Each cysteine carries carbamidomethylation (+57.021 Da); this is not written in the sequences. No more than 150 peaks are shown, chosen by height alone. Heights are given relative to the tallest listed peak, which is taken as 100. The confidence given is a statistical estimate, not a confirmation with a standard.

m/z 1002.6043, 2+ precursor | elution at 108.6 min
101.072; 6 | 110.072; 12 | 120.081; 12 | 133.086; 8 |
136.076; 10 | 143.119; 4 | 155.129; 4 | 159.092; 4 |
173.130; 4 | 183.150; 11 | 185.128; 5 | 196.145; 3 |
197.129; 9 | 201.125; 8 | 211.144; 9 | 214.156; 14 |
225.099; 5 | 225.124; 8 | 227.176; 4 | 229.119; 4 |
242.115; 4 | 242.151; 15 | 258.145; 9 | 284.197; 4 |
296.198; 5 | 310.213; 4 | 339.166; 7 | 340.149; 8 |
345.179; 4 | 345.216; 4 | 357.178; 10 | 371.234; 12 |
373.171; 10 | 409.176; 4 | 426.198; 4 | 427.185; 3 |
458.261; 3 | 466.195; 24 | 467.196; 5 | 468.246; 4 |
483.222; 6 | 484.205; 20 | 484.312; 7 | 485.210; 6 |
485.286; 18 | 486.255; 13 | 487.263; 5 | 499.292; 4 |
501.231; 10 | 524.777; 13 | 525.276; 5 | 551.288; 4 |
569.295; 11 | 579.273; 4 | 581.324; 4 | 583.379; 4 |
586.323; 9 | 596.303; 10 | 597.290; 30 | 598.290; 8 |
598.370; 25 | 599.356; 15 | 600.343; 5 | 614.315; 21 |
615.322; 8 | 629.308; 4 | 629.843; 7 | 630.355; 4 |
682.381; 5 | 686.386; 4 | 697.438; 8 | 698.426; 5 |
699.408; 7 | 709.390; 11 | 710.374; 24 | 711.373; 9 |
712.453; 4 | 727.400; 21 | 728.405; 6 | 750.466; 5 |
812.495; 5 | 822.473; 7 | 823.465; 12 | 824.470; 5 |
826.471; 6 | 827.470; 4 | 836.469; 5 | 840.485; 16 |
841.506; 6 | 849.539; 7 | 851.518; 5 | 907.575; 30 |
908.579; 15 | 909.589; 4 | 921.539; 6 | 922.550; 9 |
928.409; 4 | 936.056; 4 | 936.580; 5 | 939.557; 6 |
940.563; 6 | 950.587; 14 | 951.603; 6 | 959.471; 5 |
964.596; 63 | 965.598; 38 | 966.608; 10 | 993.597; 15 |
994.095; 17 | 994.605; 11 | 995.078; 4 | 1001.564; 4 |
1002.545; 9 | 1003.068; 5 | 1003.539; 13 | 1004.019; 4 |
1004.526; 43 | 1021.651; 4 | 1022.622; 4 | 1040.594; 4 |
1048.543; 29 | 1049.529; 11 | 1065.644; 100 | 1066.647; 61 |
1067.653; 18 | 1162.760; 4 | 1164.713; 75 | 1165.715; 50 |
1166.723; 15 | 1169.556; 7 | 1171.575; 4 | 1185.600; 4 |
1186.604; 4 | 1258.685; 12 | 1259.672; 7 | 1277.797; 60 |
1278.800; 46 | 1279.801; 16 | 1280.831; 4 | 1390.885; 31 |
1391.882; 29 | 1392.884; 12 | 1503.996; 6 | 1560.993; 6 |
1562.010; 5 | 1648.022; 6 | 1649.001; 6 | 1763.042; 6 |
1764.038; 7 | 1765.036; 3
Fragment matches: y4+ 485.286; y5+ +L 598.370; y6+ +V 697.438; y8+ +PL 907.575; y9+ +G 964.596; y10+ +T 1065.644; y11+ +V 1164.713; y12+ +L 1277.797; y13+ +L 1390.885; y15+ +GL 1560.993; y16+ +S 1648.022; b3+ +[+43.0058]-Q[+0.9840]LA 357.178; b5+ +SG 501.231; b6+ +L 614.315; b7+ +L 727.400; b8+ +L 840.485; b9+ +V 939.557; b10+ +T 1040.594; y2-H2O+ 197.129; y17-NH3++ 851.518; b3-H2O+ 339.166; b3-NH3+ 340.149; b4-H2O+ 426.198; b4-NH3+ 427.185; b5-H2O+ 483.222; b5-NH3+ 484.205; b6-H2O+ 596.303; b6-NH3+ 597.290; b7-H2O+ 709.390; b7-NH3+ 710.374; b8-H2O+ 822.473; b8-NH3+ 823.465; b9-H2O+ 921.539; b18-H2O++ 936.056; a2+ 258.145; a6+ 586.323; a7+ 699.408; a8+ 812.495; parent-H2O++ 993.597; int. VT-CO 173.130; int. PL-CO 183.150; int. LA 185.128; int. VT 201.125; int. PL 211.144; int. LL 227.176; int. GLL 284.197; int. PLV 310.213; b5-NH3+ isotope 485.210; b6-NH3+ isotope 598.290; b6+ isotope 615.322; b7-NH3+ isotope 711.373; b7+ isotope 728.405; b8-NH3+ isotope 824.470; y8+ isotope 908.579; y8+ 2nd isotope 909.589; b9+ isotope 940.563; y9+ isotope 965.598; y9+ 2nd isotope 966.608; parent-H2O++ isotope 994.095; parent-H2O++ 2nd isotope 994.605; y10+ isotope 1066.647; y10+ 2nd isotope 1067.653; y11+ isotope 1165.715; y11+ 2nd isotope 1166.723; y12+ isotope 1278.800; y12+ 2nd isotope 1279.801; y13+ isotope 1391.882; y13+ 2nd isotope 1392.884
Peptide call: [+43.0058]-Q[+0.9840]LASGLLLVTGPLVLNRVP
Confidence: 90%
Molecular formula: C91H158N24O26
Calculated monoisotopic mass: 2003.1779 Da
Mass error: +8.0 ppm
Share of listed intensity explained: 66%
Cleavages seen: 12 of 18
Protein: Large ribosomal subunit protein eL6 (RPL6, Q02878)
Position in protein: 167-185
Protein's organism: Homo sapiens
Order taken from the database: Q1-A3, P12-L13, N16-P19

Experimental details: Sample origin: Homo sapiens. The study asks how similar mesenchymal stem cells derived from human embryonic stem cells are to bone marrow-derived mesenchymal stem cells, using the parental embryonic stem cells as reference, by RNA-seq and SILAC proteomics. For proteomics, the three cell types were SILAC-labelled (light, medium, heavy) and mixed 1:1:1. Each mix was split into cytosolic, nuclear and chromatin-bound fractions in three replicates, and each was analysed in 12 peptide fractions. Conditions of this sample: material: cultured cells; method: SILAC triplex (light, medium, heavy), Q Exactive HCD DDA; mixed cell types: embryonic stem cells, embryonic stem cell-derived MSC, bone marrow-derived MSC; extract: chromatin-bound protein fraction; fraction: 4. Tandem mass spectra were obtained by HCD.